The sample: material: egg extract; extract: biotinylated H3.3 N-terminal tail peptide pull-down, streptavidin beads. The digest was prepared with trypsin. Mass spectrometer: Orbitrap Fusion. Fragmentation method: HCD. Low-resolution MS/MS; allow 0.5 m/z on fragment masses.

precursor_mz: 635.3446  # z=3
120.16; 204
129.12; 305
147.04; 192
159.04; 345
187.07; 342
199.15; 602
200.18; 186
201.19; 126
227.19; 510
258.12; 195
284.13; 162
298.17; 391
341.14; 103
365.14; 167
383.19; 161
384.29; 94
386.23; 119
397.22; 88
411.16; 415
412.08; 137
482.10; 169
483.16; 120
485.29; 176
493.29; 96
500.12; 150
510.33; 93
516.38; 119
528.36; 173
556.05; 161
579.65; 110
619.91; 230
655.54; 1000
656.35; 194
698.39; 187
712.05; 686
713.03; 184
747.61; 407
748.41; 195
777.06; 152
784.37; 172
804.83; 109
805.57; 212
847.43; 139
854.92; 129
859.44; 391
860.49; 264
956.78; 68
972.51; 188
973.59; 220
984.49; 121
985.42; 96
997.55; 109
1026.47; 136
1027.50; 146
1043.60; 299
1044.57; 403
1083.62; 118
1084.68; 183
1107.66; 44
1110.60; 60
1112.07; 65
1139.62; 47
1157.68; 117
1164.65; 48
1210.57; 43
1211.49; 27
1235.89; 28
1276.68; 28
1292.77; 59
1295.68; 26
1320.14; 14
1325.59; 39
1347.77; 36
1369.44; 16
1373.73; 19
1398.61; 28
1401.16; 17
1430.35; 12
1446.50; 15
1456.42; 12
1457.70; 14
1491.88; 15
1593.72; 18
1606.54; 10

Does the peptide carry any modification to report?
Yes. Modification(s): cyclisation to pyroglutamate on the N-terminus.

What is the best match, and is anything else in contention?
(pyro)-QLADALAQLSIRDELHK
Match probability: 0.99
Not ruled out: none

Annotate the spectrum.
129.12: y1-H2O; 147.04: y1; 199.15: y3++; 284.13: y2; 298.17: b6++; 383.19: a4; 397.22: y3; 411.16: b4; 412.08: b4 isotope; 482.10: b5; 556.05: y9++; 619.91: y10++; 655.54: y11++; 712.05: y12++; 747.61: y13++; 804.83: y14++; 997.55: y8; 1107.66: b11; 1110.60: y9; 1292.77: y11-NH3

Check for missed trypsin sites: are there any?
Missed after R12; count 1.

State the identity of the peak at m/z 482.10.
The signal at m/z 482.10 is annotated b5: the first 5 residues (QLADA), charge 1+.

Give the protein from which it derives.
Tax1 binding protein 1 S homeolog isoform X1 (tax1bp1.S, A0A8J1L236), residues 409 to 425; the same sequence is also encoded elsewhere (other genes: 1).

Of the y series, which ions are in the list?
y1, y2, y3, y8, y9, y10, y11, y12, y13 and y14.